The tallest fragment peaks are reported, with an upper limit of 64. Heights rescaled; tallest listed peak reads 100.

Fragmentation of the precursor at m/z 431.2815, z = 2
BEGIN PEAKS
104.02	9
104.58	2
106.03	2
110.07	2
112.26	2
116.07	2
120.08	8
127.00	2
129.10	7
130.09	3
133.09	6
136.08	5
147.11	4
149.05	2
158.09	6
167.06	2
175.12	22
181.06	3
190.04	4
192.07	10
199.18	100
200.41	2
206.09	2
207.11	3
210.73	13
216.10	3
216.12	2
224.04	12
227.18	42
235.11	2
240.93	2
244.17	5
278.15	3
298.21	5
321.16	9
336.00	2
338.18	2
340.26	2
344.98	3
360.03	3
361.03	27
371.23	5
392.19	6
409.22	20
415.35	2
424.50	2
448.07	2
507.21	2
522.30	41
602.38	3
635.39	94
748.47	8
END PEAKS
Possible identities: {"IIIIAYR": "confident, 99%"}
Mods: none | Molecular formula: C42H72N10O9 | Calculated mass: 860.5484 Da | Precursor neutral mass: 860.548 Da | Residues the ladder does not order: none
Assignments: 175.12 is y1 | 338.18 is y2 | 409.22 is y3 | 522.30 is y4 | 635.39 is y5 | 748.47 is y6 | 227.18 is b2 | 340.26 is b3 | 158.09 is y1-NH3 | 321.16 is y2-NH3 | 392.19 is y3-NH3 | 199.18 is a2 | 207.11 is int AY-CO | 235.11 is int AY | 298.21 is int IIA | 136.08 is Y immonium

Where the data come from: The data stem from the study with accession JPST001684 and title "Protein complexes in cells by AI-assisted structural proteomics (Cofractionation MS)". The sample comes from Bacillus subtilis subsp. subtilis str. 168. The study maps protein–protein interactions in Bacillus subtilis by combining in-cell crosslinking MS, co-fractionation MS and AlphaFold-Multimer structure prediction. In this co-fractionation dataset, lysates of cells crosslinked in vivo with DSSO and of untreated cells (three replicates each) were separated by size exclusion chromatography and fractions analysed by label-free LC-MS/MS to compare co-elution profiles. Sample conditions: strain: 168. For digestion, trypsin was used. Tandem mass spectra were obtained on Q Exactive.